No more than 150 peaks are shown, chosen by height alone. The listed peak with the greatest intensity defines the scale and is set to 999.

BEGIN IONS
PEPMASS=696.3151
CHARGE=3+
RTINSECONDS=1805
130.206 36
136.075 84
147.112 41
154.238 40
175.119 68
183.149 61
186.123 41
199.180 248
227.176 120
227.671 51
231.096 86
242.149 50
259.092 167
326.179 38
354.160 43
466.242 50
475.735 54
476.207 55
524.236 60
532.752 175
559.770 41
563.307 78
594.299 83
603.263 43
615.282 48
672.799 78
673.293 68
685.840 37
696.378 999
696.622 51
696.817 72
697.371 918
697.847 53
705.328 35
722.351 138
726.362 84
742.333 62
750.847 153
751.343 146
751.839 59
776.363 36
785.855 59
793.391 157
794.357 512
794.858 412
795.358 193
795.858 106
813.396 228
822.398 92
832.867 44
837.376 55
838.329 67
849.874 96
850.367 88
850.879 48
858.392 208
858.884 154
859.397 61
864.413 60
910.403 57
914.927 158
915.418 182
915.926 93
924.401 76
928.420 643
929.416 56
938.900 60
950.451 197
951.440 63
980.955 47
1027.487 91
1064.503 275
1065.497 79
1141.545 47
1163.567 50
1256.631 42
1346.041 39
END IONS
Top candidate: EELQSGVDAANSAAQQYQR, carrying a sodium ion in place of a proton (+21.982 Da) at an undetermined site
Reliability: fairly confident
Other possibilities: -
Source protein: Ras GTPase-activating-like protein IQGAP1 (IQGAP1, P46940); Organism: Homo sapiens
Identified fragments:
136.075 → imm(Y)
175.119 → y1
231.096 → a2
259.092 → b2
354.160 → b3-H2O
466.242 → y3
559.770 → y10-H2O++
594.299 → y4
672.799 → y12++
705.328 → y5-NH3
722.351 → y5
742.333 → y14-NH3++
750.847 → y14++
751.343 → y14++ isotope
751.839 → y14++ 2nd isotope
776.363 → y6-NH3
785.855 → y15-NH3++
793.391 → y6
794.357 → y15++
794.858 → y15++ isotope
795.358 → y15++ 2nd isotope
795.858 → y15++ 3rd isotope
849.874 → y16-NH3++
858.392 → y16++
914.927 → y17++

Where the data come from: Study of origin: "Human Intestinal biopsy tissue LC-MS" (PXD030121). Sample organism: Homo sapiens. Sample conditions: material: colon biopsy tissue; clinical group: severe ulcerative colitis; treatment: none (no infliximab history). The proteins had been digested by trypsin. Instrument and fragmentation method: Orbitrap Exploris 480, HCD.